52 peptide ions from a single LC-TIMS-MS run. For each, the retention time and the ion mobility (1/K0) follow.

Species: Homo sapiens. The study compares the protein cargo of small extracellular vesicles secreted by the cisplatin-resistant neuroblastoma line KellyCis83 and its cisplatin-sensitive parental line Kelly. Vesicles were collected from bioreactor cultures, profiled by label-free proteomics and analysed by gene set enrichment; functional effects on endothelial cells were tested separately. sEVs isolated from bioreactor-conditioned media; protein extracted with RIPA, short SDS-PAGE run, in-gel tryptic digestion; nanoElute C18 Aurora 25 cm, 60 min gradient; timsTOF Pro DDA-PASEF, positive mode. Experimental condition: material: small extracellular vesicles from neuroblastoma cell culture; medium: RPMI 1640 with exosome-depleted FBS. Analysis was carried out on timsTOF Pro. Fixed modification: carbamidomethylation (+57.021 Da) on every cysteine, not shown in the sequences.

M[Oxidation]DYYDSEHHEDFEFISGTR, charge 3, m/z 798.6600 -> 1/K0 0.930, RT 29.2 min
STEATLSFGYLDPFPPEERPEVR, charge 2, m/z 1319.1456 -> 1/K0 1.392, RT 46.3 min
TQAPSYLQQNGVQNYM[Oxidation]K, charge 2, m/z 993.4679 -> 1/K0 1.144, RT 23.0 min
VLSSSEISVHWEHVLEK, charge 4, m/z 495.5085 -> 1/K0 0.801, RT 33.3 min
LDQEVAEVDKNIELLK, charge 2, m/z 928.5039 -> 1/K0 1.230, RT 36.2 min
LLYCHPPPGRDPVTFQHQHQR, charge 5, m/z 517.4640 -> 1/K0 0.858, RT 16.4 min
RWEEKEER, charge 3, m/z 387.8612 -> 1/K0 0.723, RT 8.7 min
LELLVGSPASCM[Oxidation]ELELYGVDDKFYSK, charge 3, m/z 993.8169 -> 1/K0 1.136, RT 47.8 min
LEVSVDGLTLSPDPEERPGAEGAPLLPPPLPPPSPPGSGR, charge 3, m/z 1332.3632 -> 1/K0 1.144, RT 51.2 min
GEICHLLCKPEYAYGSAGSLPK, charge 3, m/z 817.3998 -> 1/K0 0.992, RT 29.7 min
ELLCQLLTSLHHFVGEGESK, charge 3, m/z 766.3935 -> 1/K0 0.955, RT 52.7 min
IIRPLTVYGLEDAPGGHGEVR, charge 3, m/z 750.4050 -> 1/K0 1.022, RT 31.0 min
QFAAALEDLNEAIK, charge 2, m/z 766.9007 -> 1/K0 1.031, RT 42.9 min
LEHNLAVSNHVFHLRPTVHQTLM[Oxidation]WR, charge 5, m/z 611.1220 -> 1/K0 0.929, RT 28.2 min
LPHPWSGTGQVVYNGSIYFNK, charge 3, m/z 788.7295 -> 1/K0 1.115, RT 42.4 min
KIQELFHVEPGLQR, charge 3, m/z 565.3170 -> 1/K0 0.876, RT 27.5 min
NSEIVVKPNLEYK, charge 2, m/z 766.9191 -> 1/K0 1.099, RT 23.6 min
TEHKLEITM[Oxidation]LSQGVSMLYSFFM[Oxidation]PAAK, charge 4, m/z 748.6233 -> 1/K0 0.977, RT 56.3 min
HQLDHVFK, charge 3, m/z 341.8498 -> 1/K0 0.700, RT 11.1 min
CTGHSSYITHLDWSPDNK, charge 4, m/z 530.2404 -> 1/K0 0.880, RT 24.3 min
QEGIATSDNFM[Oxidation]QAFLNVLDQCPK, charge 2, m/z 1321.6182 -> 1/K0 1.358, RT 53.4 min
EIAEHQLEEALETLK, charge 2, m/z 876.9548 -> 1/K0 1.144, RT 41.4 min
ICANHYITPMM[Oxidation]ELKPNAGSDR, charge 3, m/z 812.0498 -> 1/K0 0.968, RT 25.2 min
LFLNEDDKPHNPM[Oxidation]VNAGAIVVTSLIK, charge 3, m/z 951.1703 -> 1/K0 1.057, RT 42.9 min
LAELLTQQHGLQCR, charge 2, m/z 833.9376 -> 1/K0 1.108, RT 24.4 min
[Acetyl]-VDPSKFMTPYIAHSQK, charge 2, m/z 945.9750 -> 1/K0 1.150, RT 28.0 min
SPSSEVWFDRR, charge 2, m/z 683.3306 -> 1/K0 0.992, RT 21.8 min
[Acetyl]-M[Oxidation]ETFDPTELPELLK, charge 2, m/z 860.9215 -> 1/K0 1.086, RT 55.9 min
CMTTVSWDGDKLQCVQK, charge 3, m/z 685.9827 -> 1/K0 0.929, RT 27.4 min
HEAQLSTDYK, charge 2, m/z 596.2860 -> 1/K0 0.889, RT 10.6 min
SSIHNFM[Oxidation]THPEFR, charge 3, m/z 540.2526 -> 1/K0 0.844, RT 16.5 min
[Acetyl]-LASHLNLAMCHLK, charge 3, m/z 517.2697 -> 1/K0 0.829, RT 30.4 min
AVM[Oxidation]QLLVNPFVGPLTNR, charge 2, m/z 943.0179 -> 1/K0 1.162, RT 49.9 min
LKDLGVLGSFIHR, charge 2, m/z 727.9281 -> 1/K0 1.066, RT 35.6 min
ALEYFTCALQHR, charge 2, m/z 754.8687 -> 1/K0 1.050, RT 31.3 min
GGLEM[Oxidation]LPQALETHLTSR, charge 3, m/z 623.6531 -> 1/K0 0.852, RT 38.3 min
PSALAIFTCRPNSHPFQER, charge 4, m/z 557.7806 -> 1/K0 0.861, RT 31.6 min
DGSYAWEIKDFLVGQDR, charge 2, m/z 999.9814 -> 1/K0 1.191, RT 47.4 min
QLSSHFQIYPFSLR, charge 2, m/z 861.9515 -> 1/K0 1.102, RT 41.0 min
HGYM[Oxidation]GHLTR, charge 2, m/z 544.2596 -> 1/K0 0.861, RT 8.7 min
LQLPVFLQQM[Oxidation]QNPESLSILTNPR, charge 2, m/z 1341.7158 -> 1/K0 1.337, RT 53.5 min
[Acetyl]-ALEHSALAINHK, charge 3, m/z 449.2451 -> 1/K0 0.766, RT 16.4 min
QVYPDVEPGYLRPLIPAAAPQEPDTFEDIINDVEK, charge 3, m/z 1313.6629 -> 1/K0 1.148, RT 56.4 min
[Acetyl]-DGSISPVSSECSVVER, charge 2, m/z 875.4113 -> 1/K0 1.133, RT 26.3 min
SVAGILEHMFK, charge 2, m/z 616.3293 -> 1/K0 0.968, RT 43.1 min
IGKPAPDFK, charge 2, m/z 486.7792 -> 1/K0 0.856, RT 12.3 min
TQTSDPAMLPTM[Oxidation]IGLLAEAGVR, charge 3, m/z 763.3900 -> 1/K0 1.002, RT 50.9 min
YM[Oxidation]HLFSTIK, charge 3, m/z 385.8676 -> 1/K0 0.760, RT 20.6 min
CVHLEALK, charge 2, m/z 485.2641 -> 1/K0 0.883, RT 15.5 min
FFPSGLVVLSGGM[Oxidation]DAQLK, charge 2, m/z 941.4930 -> 1/K0 1.283, RT 47.0 min
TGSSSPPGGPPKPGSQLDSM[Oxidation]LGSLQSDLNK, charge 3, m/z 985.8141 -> 1/K0 1.001, RT 33.6 min
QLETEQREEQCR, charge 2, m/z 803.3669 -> 1/K0 1.050, RT 9.2 min